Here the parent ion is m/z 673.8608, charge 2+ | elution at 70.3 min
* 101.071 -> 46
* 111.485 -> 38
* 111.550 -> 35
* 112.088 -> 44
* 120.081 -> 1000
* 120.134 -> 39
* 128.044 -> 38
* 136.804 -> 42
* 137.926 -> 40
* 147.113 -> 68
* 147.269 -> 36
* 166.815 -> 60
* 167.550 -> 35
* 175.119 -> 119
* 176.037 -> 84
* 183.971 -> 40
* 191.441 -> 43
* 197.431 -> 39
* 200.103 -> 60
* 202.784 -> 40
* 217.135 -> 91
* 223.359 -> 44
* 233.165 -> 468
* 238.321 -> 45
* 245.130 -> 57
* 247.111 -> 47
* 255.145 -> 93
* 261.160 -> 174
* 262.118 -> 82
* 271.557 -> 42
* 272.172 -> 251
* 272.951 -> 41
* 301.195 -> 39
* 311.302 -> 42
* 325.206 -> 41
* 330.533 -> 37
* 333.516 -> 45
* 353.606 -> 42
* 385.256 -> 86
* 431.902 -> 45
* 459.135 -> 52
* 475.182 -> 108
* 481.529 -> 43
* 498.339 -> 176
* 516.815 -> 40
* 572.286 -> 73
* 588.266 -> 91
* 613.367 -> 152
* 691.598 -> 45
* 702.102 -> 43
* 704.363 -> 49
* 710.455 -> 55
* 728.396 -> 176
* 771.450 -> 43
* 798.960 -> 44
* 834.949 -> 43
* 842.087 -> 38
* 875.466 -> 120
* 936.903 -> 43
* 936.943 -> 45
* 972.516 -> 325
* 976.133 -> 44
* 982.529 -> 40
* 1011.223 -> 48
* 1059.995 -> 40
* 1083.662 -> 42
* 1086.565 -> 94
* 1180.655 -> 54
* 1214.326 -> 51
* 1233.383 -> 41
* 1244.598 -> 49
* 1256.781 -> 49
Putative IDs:
1. LFNPFDDIIPR (99%)
Calculated mass: 1345.7030 Da | Residues the ladder does not order: L1-F2
Fragment ions: 175.119 = y1; 272.172 = y2; 385.256 = y3; 498.339 = y4; 613.367 = y5; 728.396 = y6; 875.466 = y7; 972.516 = y8; 1086.565 = y9; 261.160 = b2; 255.145 = y2-NH3; 233.165 = a2; 217.135 = int. PF-CO; 245.130 = int. PF; 262.118 = int. FN; 475.182 = int. PFDD; 588.266 = int. PFDDI; 112.088 = immonium R-NH3; 120.081 = immonium F

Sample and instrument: The sample was taken from Homo sapiens. The sample: clinical group: histologically normal; time: adult; material: natural killer cells; extract: basic reversed-phase peptide fractionation; method: basic reversed-phase fractionation, LTQ Orbitrap Velos; fraction: 24. The fragments were produced by HCD.